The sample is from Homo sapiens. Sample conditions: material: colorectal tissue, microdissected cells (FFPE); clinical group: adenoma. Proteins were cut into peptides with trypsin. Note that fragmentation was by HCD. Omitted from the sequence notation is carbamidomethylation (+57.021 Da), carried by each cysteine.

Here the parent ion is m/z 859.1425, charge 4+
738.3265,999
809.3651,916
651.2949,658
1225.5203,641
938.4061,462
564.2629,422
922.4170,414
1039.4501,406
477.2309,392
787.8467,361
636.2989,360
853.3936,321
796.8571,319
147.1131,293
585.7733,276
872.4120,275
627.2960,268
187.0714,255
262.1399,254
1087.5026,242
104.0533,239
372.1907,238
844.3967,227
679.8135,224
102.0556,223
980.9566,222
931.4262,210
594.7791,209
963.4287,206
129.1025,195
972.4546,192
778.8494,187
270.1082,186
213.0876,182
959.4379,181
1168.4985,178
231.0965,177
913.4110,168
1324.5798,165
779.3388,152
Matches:
  EGEVRETASQTTSSEISSVMVGETEASSSSQDK: 99%
Modified residues: none
Molecular formula: C135H225N39O63S
Theoretical neutral mass: 3432.5322 Da
Precursor mass error: +2.5 ppm
Source protein: Serine/threonine-protein phosphatase 4 regulatory subunit 2 (PPP4R2, Q9NY27)
Residues: 253-285
Organism: Homo sapiens
Measured neutral mass: 3432.541 Da
Residues the ladder does not order: E1-G2, E3-A8, T12-E15, S17-M20, S30-Q31
Assignments: y_7 at 738.3265, y_8 at 809.3651, y_6 at 651.2949, y_12 at 1225.5203, y_9 at 938.4061, y_5 at 564.2629, y_10 at 1039.4501, y_4 at 477.2309, b_15-H2O++ at 787.8467, b_12-H2O++ at 636.2989, b_16++ at 853.3936, b_15++ at 796.8571, y_1 at 147.1131, b_11-H2O++ at 585.7733, b_8 at 872.4120, b_2 at 187.0714, y_2 at 262.1399, b_10 at 1087.5026, imm. M at 104.0533, y_3-H2O at 372.1907, b_16-H2O++ at 844.3967, b_13-H2O++ at 679.8135, a_1 at 102.0556, b_19-H2O++ at 980.9566, b_18-H2O++ at 931.4262, b_11++ at 594.7791, y_1-H2O at 129.1025, internal-ET-H2O at 213.0876, b_9 at 959.4379, y_11 at 1168.4985, internal-ET at 231.0965, y_13 at 1324.5798